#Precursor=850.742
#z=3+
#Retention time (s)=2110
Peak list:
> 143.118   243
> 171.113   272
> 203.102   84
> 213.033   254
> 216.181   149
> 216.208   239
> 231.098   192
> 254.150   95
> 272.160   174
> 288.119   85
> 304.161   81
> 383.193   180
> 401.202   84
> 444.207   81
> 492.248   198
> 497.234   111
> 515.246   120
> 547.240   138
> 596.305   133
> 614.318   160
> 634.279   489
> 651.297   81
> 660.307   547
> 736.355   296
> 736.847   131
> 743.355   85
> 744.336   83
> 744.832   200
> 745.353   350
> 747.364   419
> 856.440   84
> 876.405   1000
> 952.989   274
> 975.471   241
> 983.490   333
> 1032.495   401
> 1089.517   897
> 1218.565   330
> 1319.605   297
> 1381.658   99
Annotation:
ion	m/z
y9	983.49
y9 2+	492.25
y13	1381.66
y18 2+	952.99
b3 +ADT	288.12
Proposed peptides:
1. ADTDQDPGQIKPDSVPAQEQSPAR - 60%

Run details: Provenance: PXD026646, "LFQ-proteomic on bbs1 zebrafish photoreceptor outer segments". The sample was sourced from Danio rerio. Experimental condition: material: photoreceptor outer segments (retina); genotype: bbs1 knockout; time: adult, 5 months; extract: sucrose gradient enriched outer segments. The peptides result from digestion with trypsin. Data were collected with HCD fragmentation on Q Exactive HF.